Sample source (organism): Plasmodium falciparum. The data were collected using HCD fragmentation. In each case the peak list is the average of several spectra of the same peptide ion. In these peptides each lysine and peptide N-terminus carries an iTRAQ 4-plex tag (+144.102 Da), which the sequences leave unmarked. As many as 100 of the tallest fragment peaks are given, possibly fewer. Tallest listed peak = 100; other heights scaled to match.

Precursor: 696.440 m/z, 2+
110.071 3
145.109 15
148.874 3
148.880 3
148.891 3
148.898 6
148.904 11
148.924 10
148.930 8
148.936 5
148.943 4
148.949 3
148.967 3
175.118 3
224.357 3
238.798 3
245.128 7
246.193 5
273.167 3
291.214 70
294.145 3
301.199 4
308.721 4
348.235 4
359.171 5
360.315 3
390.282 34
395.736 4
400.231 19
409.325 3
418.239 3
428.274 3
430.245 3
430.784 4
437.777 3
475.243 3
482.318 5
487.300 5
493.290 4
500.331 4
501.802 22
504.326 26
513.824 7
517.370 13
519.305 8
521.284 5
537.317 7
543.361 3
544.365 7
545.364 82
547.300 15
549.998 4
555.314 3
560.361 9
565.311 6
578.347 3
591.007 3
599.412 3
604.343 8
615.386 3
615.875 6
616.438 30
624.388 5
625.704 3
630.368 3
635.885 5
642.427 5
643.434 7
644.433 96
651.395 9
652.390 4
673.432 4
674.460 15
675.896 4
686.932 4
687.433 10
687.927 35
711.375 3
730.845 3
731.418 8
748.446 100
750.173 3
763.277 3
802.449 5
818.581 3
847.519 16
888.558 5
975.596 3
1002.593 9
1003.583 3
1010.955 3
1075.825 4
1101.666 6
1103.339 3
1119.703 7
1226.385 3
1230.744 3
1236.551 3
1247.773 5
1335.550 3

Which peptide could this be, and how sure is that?
QKVPFNVK, 99%

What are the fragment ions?
whole tag	145.109
internal-PF	245.128
b1	273.167
y1	291.214
internal-PFN	359.171
y2	390.282
y3-NH3	487.300
b6-NH3(2+)	493.290
b6(2+)	501.802
y3	504.326
a2	517.370
b2	545.364
y7(2+)	560.361
a3	616.438
b3	644.433
y4	651.395
y4 M+1	652.390
p-H2O(2+)	687.433
p-NH3(2+)	687.927
y5-NH3	731.418
y5	748.446
y6	847.519
b5	888.558
b6	1002.593
b6 M+1	1003.583
b7	1101.666
y7	1119.703

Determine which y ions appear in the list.
y1, y2, y3, y4, y5, y6 and y7.

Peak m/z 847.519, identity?
The signal at m/z 847.519 is annotated y6: the last 6 residues (VPFNVK), charge 1+.